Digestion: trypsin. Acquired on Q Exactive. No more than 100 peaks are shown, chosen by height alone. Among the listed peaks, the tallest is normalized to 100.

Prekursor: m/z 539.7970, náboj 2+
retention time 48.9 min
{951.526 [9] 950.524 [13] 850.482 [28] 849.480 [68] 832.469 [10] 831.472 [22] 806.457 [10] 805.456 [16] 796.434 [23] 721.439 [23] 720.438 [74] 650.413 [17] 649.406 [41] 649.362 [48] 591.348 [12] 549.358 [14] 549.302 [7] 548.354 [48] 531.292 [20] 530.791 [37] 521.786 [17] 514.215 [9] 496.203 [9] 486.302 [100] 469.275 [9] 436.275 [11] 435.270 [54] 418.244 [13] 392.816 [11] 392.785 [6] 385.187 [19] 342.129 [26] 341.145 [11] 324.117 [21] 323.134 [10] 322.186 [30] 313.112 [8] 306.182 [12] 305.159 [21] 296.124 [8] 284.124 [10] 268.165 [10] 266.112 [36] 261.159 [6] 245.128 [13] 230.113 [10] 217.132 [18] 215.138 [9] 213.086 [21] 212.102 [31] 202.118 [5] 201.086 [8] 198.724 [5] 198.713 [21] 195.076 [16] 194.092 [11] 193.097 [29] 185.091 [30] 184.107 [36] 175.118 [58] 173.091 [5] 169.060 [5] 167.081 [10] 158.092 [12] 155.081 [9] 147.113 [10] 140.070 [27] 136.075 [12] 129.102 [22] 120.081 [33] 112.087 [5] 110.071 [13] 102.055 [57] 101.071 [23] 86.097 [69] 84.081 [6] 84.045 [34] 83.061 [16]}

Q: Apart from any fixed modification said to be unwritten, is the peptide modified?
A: No reportable modification.

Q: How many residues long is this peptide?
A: Number of residues: 9.

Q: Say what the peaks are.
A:
* 84.05 = imm E-H2O
* 86.10 = imm L/I
* 101.07 = a1
* 102.06 = imm E
* 112.09 = imm R-NH3
* 120.08 = imm F
* 155.08 = int(AT-H2O)
* 158.09 = y1-NH3
* 173.09 = int(AT)
* 175.12 = y1
* 201.09 = int(EA)
* 202.12 = a2
* 212.10 = b2-H2O
* 213.09 = b2-NH3
* 215.14 = int(TL)
* 230.11 = b2
* 261.16 = int(LF)
* 305.16 = y2-NH3
* 322.19 = y2
* 341.15 = b3-H2O
* 342.13 = b3-NH3
* 418.24 = y3-NH3
* 435.27 = y3
* 436.28 = y3 M+1
* 514.22 = b5-NH3
* 530.79 = prec-H2O²⁺
* 531.29 = prec-H2O²⁺ M+1
* 548.35 = y4
* 549.36 = y4 M+1
* 649.41 = y5
* 650.41 = y5 M+1
* 720.44 = y6
* 721.44 = y6 M+1
* 831.47 = y7-H2O
* 832.47 = y7-H2O M+1
* 849.48 = y7
* 850.48 = y7 M+1
* 950.52 = y8
* 951.53 = y8 M+1

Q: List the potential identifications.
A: QTEATLLFR
P(correct): 0.99

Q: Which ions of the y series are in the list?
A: y1, y2, y3, y4, y5, y6, y7 and y8.

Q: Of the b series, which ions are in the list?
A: b2.